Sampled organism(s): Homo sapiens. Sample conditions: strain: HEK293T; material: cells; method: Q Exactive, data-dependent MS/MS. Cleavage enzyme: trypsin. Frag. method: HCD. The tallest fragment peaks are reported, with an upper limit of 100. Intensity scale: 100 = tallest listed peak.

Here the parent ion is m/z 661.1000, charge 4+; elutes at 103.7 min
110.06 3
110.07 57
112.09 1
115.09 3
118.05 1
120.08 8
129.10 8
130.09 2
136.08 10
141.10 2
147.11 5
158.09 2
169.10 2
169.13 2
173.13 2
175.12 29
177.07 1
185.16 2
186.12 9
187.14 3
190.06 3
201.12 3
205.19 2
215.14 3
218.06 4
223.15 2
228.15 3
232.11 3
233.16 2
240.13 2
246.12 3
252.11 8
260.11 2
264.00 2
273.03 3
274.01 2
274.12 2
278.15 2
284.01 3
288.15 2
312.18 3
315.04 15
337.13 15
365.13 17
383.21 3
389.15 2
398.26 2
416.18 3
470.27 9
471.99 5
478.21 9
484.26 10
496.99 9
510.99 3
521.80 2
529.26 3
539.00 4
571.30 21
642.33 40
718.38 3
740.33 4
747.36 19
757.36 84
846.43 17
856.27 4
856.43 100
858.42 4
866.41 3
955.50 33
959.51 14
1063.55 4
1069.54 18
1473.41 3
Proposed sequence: ARLELREENPLNHNVVDASTAHR
Confidence: fairly high, 90%
Formula: C110H181N39O37
Matched intensity: 60%
Backbone bonds with an ion: 12 of 22
Source protein: BCL-6 corepressor (BCOR, Q6W2J9)
Precursor neutral mass: 2640.371 Da
Identified fragments:
110.07	H immonium
112.09	R-NH3 immonium
158.09	y1-NH3
175.12	y1
228.15	b2
312.18	y2
383.21	y3
470.27	b4
484.26	y4
571.30	y5
642.33	y6
740.33	y7-NH3
757.36	y7
856.43	y8
955.50	y9
1069.54	y10